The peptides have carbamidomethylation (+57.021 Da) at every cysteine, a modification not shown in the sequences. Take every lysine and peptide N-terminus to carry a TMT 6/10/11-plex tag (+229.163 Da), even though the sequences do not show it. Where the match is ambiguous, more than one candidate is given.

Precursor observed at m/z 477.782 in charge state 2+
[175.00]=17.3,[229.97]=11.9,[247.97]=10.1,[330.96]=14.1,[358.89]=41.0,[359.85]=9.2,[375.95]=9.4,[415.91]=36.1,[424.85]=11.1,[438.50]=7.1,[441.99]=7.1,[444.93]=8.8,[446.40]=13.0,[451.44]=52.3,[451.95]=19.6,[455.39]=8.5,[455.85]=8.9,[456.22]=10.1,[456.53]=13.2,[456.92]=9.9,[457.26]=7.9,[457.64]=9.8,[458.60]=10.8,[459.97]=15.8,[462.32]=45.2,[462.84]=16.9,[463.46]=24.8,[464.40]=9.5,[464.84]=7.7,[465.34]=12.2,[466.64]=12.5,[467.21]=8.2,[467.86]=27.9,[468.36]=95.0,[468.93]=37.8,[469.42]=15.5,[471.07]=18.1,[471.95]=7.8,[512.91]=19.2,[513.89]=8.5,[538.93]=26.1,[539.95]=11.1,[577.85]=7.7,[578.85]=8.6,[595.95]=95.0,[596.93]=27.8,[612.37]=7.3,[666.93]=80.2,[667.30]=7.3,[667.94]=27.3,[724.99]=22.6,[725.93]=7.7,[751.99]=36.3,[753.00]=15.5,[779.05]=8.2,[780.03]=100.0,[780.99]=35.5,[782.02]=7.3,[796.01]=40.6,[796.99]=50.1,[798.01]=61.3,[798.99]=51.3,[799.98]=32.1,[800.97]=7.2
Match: EGPPGLR
Probability correct: 80%
Fragment ions: 330.96 -> a1; 358.89 -> b1; 359.85 -> b1 iso1; 415.91 -> b2; 441.99 -> y4; 468.36 -> parent-H2O(2+); 512.91 -> b3; 513.89 -> b3 iso1; 538.93 -> y5; 539.95 -> y5 iso1; 595.95 -> y6; 596.93 -> y6 iso1; 666.93 -> b5; 780.03 -> b6; 780.99 -> b6 iso1

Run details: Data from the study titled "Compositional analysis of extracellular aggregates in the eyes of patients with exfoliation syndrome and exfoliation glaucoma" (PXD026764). Source organism: Homo sapiens. The protease here was trypsin. Fragmentation by CID; spectra measured on Orbitrap Fusion. Expect fragment mass errors of up to 0.5 m/z.